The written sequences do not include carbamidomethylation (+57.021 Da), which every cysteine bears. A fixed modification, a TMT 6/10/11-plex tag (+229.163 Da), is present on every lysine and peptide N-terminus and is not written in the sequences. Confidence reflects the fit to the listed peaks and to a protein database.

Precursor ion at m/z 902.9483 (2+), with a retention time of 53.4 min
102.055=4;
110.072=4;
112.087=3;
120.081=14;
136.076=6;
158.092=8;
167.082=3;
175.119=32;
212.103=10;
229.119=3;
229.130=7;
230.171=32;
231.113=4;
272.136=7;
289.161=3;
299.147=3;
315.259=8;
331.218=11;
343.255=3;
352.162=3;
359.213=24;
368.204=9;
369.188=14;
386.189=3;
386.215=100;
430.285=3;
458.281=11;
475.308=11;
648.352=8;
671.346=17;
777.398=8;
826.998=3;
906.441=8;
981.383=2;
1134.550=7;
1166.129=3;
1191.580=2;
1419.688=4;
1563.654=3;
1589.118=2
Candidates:
1) EVW[Trp->Kynurenin]EELDGLDPNR (prob. 90%)
Matched intensity: 80%
Protein: Nucleobindin-1 (Nucb1, Q02819)
Position in protein: 229-241
Observed mass: 1803.882 Da
Residues the ladder does not order: L6-D7, L9-D10
Labelled peaks:
102.055=4 = imm(E);
110.072=4 = unassigned;
112.087=3 = imm(R-NH3);
120.081=14 = unassigned;
136.076=6 = unassigned;
158.092=8 = y1-NH3;
167.082=3 = unassigned;
175.119=32 = y1;
212.103=10 = int(PN);
229.119=3 = int(LD);
229.130=7 = unassigned;
230.171=32 = intact tag;
231.113=4 = unassigned;
272.136=7 = y2-NH3;
289.161=3 = y2;
299.147=3 = unassigned;
315.259=8 = unassigned;
331.218=11 = a1;
343.255=3 = unassigned;
352.162=3 = unassigned;
359.213=24 = b1;
368.204=9 = y3-H2O;
369.188=14 = y3-NH3;
386.189=3 = unassigned;
386.215=100 = y3;
430.285=3 = a2;
458.281=11 = b2;
475.308=11 = unassigned;
648.352=8 = b3;
671.346=17 = y6;
777.398=8 = b4;
826.998=3 = unassigned;
906.441=8 = b5;
981.383=2 = unassigned;
1134.550=7 = b7;
1166.129=3 = unassigned;
1191.580=2 = b8;
1419.688=4 = b10;
1563.654=3 = unassigned;
1589.118=2 = unassigned

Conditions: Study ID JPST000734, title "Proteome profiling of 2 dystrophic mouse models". organism=Mus musculus. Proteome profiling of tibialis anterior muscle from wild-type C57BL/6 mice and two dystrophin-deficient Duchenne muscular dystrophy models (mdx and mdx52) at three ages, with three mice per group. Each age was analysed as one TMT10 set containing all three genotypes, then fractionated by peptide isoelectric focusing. Experimental condition: strain: C57BL/6 background; material: tibialis anterior muscle; health: mixed: healthy and Duchenne muscular dystrophy models; multiplexed genotypes: wild type, mdx, mdx52 (3 mice each); fraction: IEF fraction 04. Peptides were generated by digestion with trypsin. How were the spectra acquired? On Q Exactive, using HCD.